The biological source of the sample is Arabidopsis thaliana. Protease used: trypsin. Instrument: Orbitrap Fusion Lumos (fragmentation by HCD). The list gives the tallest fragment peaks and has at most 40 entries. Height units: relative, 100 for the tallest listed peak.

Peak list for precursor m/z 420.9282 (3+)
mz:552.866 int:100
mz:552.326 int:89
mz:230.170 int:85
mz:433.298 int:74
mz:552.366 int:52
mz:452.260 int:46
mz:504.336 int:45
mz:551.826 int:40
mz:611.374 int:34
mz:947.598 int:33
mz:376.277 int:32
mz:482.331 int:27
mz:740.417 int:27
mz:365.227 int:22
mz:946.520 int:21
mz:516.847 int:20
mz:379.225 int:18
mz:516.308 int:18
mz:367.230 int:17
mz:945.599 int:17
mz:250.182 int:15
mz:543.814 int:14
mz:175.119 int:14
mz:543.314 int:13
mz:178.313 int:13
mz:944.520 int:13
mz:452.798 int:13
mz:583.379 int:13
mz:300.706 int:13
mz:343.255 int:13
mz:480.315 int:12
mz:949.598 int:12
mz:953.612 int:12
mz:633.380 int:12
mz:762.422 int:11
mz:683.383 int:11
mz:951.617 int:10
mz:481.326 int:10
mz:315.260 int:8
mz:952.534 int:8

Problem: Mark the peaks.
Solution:
376.277 y1 +K[TMT6plex]
433.298 y2 +G
504.336 y3 +A
633.380 y4 +E
762.422 y5 +E
343.255 b1 +[TMT6plex]-I
250.182 b2(2+) +R
379.225 b4(2+) +EE
482.331 b2-17
611.374 b3-17
740.417 b4-17
315.260 a1
230.170 whole tag

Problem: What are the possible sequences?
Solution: [TMT6plex]-IREEAGK[TMT6plex] - secure, 99%